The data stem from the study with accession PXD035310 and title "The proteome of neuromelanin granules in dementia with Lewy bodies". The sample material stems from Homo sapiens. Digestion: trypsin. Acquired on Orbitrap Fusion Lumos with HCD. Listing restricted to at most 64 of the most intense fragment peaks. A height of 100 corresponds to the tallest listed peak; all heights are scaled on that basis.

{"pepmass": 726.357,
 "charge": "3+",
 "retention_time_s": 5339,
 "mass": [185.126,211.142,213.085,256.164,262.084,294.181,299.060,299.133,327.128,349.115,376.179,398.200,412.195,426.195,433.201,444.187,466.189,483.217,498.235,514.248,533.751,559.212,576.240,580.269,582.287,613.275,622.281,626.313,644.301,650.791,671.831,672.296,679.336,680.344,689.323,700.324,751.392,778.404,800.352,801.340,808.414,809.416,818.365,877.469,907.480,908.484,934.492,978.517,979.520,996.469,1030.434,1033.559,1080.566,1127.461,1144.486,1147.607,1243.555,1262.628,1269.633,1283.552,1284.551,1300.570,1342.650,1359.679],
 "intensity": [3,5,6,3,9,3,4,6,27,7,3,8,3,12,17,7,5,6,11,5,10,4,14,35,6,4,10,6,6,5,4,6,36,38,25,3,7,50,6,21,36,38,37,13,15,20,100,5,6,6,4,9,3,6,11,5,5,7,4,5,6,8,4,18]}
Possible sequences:
1. [Carbamidomethyl]-GM[Oxidation]SLNLEPDNVGVVVFGNDK (prob. 0.25)
Explained peaks: internal-PD = 213.085; internal-VGV = 256.164; b2 = 262.084; internal-PDN = 327.128; b3 = 349.115; y3 = 376.179; b4-CH4SO = 398.200; internal-PDNV = 426.195; y4 = 433.201; b4-H2O = 444.187; internal-PDNVG = 483.217; b5-NH3 = 559.212; b5 = 576.240; y5 = 580.269; internal-PDNVGV = 582.287; y13-NH3^2 = 671.831; b6-NH3 = 672.296; y6 = 679.336; y13^2 = 680.344; b6 = 689.323; y7 = 778.404; b7-H2O = 800.352; b7-NH3 = 801.340; b7 = 818.365; y8 = 877.469; y9 = 934.492; y10 = 1033.559; b10-NH3 = 1127.461; b10 = 1144.486; y11 = 1147.607; b11 = 1243.555; y12 = 1262.628; b12-NH3 = 1283.552; b12-NH3 iso1 = 1284.551; b12 = 1300.570; y13-NH3 = 1342.650; y13 = 1359.679